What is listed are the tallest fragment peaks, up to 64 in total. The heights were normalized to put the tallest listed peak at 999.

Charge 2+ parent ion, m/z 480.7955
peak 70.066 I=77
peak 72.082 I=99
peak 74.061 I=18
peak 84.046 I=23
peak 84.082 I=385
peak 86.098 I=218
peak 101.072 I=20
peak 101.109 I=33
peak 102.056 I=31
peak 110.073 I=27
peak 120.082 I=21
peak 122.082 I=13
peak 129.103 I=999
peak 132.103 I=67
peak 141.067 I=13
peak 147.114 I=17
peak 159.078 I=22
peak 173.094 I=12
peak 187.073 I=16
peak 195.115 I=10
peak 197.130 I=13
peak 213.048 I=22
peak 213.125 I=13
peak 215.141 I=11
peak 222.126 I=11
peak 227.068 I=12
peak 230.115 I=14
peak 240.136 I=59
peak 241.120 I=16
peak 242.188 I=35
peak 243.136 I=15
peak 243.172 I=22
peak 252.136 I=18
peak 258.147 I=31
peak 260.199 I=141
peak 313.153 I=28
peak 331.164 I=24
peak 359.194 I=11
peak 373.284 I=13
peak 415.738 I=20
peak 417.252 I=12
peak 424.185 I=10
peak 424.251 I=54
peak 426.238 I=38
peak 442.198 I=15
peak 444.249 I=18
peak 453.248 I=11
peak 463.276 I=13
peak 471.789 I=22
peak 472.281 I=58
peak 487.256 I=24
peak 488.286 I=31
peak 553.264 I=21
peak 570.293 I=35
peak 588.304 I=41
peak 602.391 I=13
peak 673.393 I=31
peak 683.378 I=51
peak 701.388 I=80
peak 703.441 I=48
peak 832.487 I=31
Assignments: 74.061: imm T | 84.046: imm E-H2O | 84.082: imm K-NH3 | 86.098: imm L/I | 101.109: a1 | 102.056: imm E | 132.103: y1 | 230.115: internal TGA | 240.136: b2-H2O | 241.120: b2-NH3 | 242.188: y2-H2O | 243.172: y2-NH3 | 258.147: b2 | 260.199: y2 | 331.164: internal TGAT | 359.194: b3 | 373.284: y3 | 471.789: precursor-H2O++ | 472.281: precursor-NH3++ | 487.256: b5 | 570.293: b6-H2O | 588.304: b6 | 602.391: y6 | 673.393: a7 | 683.378: b7-H2O | 701.388: b7 | 703.441: y7 | 832.487: y8
Peptide: KETGATIKL
Match confidence: 0.99
Formula: C42H77N11O14
Monoisotopic mass: 959.5651 Da
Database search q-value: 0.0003

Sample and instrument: The sample originates from Homo sapiens. Experimental condition: strain: HAP1; material: cultured cells; extract: HLA class I immunopeptides (W6/32 immunoprecipitation). Data were acquired on peptides that had not been treated with a protease. Instrument: Q Exactive HF, HCD.